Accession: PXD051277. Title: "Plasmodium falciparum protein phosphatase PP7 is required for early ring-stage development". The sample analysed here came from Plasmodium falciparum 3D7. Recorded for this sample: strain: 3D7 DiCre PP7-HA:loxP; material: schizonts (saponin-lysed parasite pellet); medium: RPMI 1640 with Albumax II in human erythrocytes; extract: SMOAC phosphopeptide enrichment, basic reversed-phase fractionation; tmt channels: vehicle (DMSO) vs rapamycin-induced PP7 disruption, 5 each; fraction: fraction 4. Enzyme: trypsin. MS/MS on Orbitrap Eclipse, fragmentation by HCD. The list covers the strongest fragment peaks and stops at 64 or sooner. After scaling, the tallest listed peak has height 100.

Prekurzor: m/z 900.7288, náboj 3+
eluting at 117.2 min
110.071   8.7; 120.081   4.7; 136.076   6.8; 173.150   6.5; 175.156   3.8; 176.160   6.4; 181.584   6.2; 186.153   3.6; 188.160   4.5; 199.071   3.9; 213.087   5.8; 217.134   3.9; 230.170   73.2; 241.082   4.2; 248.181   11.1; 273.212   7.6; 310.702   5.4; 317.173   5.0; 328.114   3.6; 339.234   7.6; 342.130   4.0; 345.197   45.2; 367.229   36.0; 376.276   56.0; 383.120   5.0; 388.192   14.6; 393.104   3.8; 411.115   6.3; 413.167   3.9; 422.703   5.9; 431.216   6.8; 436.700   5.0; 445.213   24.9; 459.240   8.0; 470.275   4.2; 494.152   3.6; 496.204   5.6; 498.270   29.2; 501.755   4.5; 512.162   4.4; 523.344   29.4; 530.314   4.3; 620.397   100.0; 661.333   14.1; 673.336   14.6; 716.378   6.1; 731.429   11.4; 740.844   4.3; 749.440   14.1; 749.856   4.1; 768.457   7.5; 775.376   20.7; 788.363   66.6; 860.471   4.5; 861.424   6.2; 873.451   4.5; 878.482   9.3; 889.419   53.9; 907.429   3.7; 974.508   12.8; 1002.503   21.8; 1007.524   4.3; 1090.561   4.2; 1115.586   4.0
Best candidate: (+229.16)-HMYNNILS(+79.97)DDT(+79.97)EEEPFK(+229.16)
Posterior probability: 0.99
Not ruled out: none
Error: +0.5 ppm; Intensity explained: 67%; Bonds covered: 13 of 16; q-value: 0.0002; Source protein: Amino acid transporter, putative (PF3D7_1208400, Q8I5W4); Residues: 1187-1203; Species: Plasmodium falciparum
Interpreted peaks:
110.071   8.7 "H immonium"; 120.081   4.7 "F immonium"; 136.076   6.8 "Y immonium"; 173.150   6.5 "unassigned"; 175.156   3.8 "unassigned"; 176.160   6.4 "unassigned"; 181.584   6.2 "unassigned"; 186.153   3.6 "unassigned"; 188.160   4.5 "unassigned"; 199.071   3.9 "unassigned"; 213.087   5.8 "unassigned"; 217.134   3.9 "unassigned"; 230.170   73.2 "whole tag"; 241.082   4.2 "unassigned"; 248.181   11.1 "unassigned"; 273.212   7.6 "unassigned"; 310.702   5.4 "y3^2"; 317.173   5.0 "unassigned"; 328.114   3.6 "unassigned"; 339.234   7.6 "a1"; 342.130   4.0 "unassigned"; 345.197   45.2 "unassigned"; 367.229   36.0 "b1"; 376.276   56.0 "y1"; 383.120   5.0 "unassigned"; 388.192   14.6 "b4^2"; 393.104   3.8 "unassigned"; 411.115   6.3 "unassigned"; 413.167   3.9 "unassigned"; 422.703   5.9 "unassigned"; 431.216   6.8 "unassigned"; 436.700   5.0 "b5-17^2"; 445.213   24.9 "b5^2"; 459.240   8.0 "unassigned"; 470.275   4.2 "a2"; 494.152   3.6 "unassigned"; 496.204   5.6 "unassigned"; 498.270   29.2 "b2"; 501.755   4.5 "b6^2"; 512.162   4.4 "unassigned"; 523.344   29.4 "y2"; 530.314   4.3 "unassigned"; 620.397   100.0 "y3"; 661.333   14.1 "b3"; 673.336   14.6 "unassigned"; 716.378   6.1 "unassigned"; 731.429   11.4 "y4-18"; 740.844   4.3 "unassigned"; 749.440   14.1 "y4"; 749.856   4.1 "unassigned"; 768.457   7.5 "unassigned"; 775.376   20.7 "b4"; 788.363   66.6 "unassigned"; 860.471   4.5 "y5-18"; 861.424   6.2 "a5"; 873.451   4.5 "unassigned"; 878.482   9.3 "y5"; 889.419   53.9 "b5"; 907.429   3.7 "unassigned"; 974.508   12.8 "a6"; 1002.503   21.8 "b6"; 1007.524   4.3 "y6"; 1090.561   4.2 "y7-98"; 1115.586   4.0 "b7"